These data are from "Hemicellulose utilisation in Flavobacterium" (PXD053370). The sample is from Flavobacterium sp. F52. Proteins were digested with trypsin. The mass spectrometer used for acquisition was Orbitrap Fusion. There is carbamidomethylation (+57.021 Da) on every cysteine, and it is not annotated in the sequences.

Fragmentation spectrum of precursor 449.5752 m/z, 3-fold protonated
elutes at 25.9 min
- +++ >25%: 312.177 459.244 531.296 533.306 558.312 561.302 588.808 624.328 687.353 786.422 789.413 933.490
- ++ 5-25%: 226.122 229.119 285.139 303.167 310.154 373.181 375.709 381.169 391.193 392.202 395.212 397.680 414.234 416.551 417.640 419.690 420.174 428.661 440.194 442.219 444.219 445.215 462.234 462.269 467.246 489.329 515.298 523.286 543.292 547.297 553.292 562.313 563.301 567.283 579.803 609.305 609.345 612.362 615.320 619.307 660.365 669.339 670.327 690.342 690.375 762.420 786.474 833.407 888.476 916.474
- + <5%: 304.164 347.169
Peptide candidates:
- VADKFVEVFHR (confidence 0.99)
Precursor error: -7.8 ppm | Share of listed intensity explained: 77% | Cleavages seen: 9 of 10 | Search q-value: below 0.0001 | Protein match: ADP-ribosylation/Crystallin J1 (NU08_1737, A0A444W0P6) | Order not fixed by the main ion series: H10-R11
Interpreted peaks: {"y5": 687.353, "y4": 558.312, "y10++": 624.328, "y3": 459.244, "y6": 786.422, "y7": 933.490, "y8++": 531.296, "y9++": 588.808, "y2": 312.177, "b7": 789.413, "a5": 533.306, "b5": 561.302, "y10-H2O++": 615.320, "int. ADKF": 462.234, "y7++": 467.246, "int. VE": 229.119, "b4": 414.234, "y3-NH3": 442.219, "b6": 660.365, "b8": 888.476, "y5-NH3": 670.327, "y7-NH3": 916.474, "y9-H2O++": 579.803, "b5-H2O": 543.292, "b7++": 395.212, "y5-H2O": 669.339, "int. DKF": 391.193, "y10+++": 416.551}